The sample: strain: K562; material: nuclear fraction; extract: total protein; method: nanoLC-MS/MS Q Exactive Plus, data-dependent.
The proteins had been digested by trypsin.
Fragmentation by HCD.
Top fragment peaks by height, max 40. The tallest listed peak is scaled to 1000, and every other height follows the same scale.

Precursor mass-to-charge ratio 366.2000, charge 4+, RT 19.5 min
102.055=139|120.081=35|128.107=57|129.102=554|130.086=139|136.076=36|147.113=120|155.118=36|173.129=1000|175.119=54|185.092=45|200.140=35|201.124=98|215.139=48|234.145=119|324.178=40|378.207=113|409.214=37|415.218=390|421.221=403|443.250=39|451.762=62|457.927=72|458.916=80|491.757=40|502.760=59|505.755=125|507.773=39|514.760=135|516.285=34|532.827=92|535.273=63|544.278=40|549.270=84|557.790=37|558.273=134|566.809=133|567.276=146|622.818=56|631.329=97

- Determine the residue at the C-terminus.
  K = lysine.

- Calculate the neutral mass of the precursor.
  From (m/z − 1.00728) × 4 we get 1460.771 Da.

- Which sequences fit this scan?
  SLETENRRLESK - 0.90

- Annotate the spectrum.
  a2 at 173.129; y1-H2O at 129.102; y10 3+ at 421.221; imm(E) at 102.055; y1-NH3 at 130.086; y9 2+ at 566.809; y1 at 147.113; y2 at 234.145; y9 3+ at 378.207; b2 at 201.124; y10 2+ at 631.329; y11 3+ at 458.916; y7 2+ at 451.762; y10-NH3 2+ at 622.818; y8-NH3 2+ at 507.773; y7-NH3 2+ at 443.250; y8 2+ at 516.285

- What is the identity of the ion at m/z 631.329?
  The signal at m/z 631.329 corresponds to y10 2+, namely the last 10 residues (ETENRRLESK), charge 2+.